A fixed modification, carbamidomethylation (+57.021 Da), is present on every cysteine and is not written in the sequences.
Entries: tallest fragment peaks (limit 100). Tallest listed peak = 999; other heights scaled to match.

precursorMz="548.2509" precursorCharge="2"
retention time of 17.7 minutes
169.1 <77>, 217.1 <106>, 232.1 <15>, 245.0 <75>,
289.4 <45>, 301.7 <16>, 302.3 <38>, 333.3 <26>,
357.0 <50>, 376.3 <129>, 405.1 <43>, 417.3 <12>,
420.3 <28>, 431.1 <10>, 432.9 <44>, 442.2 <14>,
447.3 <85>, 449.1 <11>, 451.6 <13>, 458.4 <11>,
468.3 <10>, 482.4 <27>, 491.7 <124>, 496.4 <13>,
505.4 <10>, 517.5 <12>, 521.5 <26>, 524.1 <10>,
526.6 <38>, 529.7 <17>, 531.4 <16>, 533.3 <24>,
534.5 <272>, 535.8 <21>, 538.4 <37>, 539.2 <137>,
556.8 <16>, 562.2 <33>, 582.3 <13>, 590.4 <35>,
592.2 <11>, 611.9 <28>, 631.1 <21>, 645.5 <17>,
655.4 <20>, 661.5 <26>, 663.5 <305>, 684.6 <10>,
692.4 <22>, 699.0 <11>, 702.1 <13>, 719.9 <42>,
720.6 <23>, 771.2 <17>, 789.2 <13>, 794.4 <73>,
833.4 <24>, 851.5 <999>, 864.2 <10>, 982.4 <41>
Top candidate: IMGMESASGGR (secure)
PTMs: none
Monoisotopic mass: 1094.4849 Da
Precursor error: +2.2 ppm
Matched intensity: 73%
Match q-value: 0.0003
Order not fixed by the main ion series: G9-R11
Identified fragments: 851.5 = y9 | 663.5 = y7 | 534.5 = y6 | 539.2 = parent-H2O²⁺ | 376.3 = y4 | 491.7 = y10²⁺ | 217.1 = a2 | 447.3 = y5 | 245.0 = b2 | 794.4 = y8 | 289.4 = y3 | 982.4 = y10 | 302.3 = b3 | 562.2 = b5 | 833.4 = y9-H2O | 720.6 = b7 | 692.4 = a7

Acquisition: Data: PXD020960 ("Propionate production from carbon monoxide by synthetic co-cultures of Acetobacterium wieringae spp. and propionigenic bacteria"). Species listed for the study: Acetobacterium wieringae and Anaerotignum neopropionicum DSM 3847. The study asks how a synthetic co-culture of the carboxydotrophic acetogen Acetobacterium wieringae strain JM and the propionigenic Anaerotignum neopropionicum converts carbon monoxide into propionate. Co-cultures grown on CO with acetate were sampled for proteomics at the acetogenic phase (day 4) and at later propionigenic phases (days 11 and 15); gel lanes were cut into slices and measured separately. The sample: strain: Acetobacterium wieringae strain JM + Anaerotignum neopropionicum DSM 3847; material: cell pellet; treatment: carbon monoxide with 20 mM acetate; medium: basal medium with 1 mM formate, 0.1 g/L yeast extract, 20 mM acetate, CO/N2/CO2 (50:30:20) headspace; time: day 4; extract: SDS lysate, in-gel trypsin digest; fraction: gel slice 1. The proteins were cleaved with trypsin. The instrument in this experiment was LTQ Orbitrap; ions were fragmented by CID. MS2 resolution: low (0.5 m/z tolerance).